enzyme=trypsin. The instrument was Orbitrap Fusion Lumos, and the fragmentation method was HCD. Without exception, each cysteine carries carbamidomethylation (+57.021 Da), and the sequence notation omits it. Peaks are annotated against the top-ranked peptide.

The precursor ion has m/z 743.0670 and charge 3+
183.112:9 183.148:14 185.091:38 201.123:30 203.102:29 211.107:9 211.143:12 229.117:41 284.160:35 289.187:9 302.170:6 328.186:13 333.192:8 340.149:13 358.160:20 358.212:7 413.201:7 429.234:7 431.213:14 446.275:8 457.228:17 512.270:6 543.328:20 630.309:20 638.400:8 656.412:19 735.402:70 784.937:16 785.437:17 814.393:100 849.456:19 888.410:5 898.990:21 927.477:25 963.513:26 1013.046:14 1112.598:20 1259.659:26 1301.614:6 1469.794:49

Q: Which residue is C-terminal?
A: Lysine, symbol K.

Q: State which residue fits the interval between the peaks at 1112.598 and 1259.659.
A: The distance between the peaks is 147.061, which fits the residue mass of phenylalanine (F), 147.068.

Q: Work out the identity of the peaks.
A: 289.19 = y3 +AAK | 630.31 = y6 +PED | 814.39 = y8 +PS | 927.48 = y9 +I | 1112.60 = y11 +GK | 1259.66 = y12 +F | 1469.79 = y14 +PI | 735.40 = y14^2 | 784.94 = y15^2 +V | 849.46 = y16^2 +E | 898.99 = y17^2 +V | 963.51 = y18^2 +E | 1013.05 = y19^2 +V | 203.10 = b2 +TT | 302.17 = b3 +V | 431.21 = b4 +E | 201.12 = y2-NH3 | 185.09 = b2-H2O | 284.16 = b3-H2O | 413.20 = b4-H2O | 512.27 = b5-H2O | 183.15 = int. PI-CO | 211.11 = int. VE-H2O | 211.14 = int. PI | 229.12 = int. VE | 328.19 = int. VEV | 333.19 = int. FGK | 340.15 = int. EVE-H2O | 358.16 = int. EVE | 358.21 = int. PIF | 429.23 = int. TVEV | 446.28 = int. IFGK | 457.23 = int. VEVE | 543.33 = int. PIFGK | 656.41 = int. PIFGKI | 785.44 = y15^2 iso1

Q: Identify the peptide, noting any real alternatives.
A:
1. TTVEVEVPIFGKIPSPEDAAK, 0.99

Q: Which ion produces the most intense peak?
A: Identity of m/z 814.393: y8 - the last 8 residues (PSPEDAAK), charge 1+.

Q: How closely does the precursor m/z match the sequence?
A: m/z (calc) = 743.0667; error = +0.4 ppm.

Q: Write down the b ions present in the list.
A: b2, b3 and b4.